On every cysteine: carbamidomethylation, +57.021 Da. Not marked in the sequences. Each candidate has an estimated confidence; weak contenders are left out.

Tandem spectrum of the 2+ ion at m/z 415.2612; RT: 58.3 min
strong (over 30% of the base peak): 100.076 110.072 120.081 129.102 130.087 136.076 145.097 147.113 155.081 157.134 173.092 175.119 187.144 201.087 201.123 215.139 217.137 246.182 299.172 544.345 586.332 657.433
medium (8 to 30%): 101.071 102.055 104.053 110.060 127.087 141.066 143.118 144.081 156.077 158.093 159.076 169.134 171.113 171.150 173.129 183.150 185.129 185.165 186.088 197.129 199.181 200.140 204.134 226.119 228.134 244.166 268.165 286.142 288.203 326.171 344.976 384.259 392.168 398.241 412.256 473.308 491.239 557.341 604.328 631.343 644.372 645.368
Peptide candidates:
- ATIANIVK (99%)
Modifications: none; Elemental formula: C37H68N10O11; Theoretical neutral mass: 828.5069 Da; Precursor mass error: +1.1 ppm; Protein: T-complex protein 1 subunit alpha (DPMN_102628, A0A9D4LJC9); Precursor neutral mass: 828.508 Da; Residues the ladder does not order: A1-T2, N5-I6
Assigned peaks: 147.113 = y1 +K, 246.182 = y2 +V, 473.308 = y4 +NI, 544.345 = y5 +A, 657.433 = y6 +I, 173.092 = b2 +AT, 129.102 = y1-H2O, 130.087 = y1-NH3, 155.081 = b2-H2O, 268.165 = b3-H2O, 145.097 = a2, 299.172 = IAN internal, 398.241 = ANIV internal, 412.256 = IANI internal

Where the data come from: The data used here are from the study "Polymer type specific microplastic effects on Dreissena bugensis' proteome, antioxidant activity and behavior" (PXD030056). Taxonomy: Dreissena rostriformis bugensis. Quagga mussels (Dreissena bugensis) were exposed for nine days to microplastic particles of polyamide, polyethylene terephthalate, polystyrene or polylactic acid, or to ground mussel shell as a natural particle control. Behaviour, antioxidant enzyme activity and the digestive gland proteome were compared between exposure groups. Proteolysis: trypsin. Analysis was carried out on Q Exactive HF-X.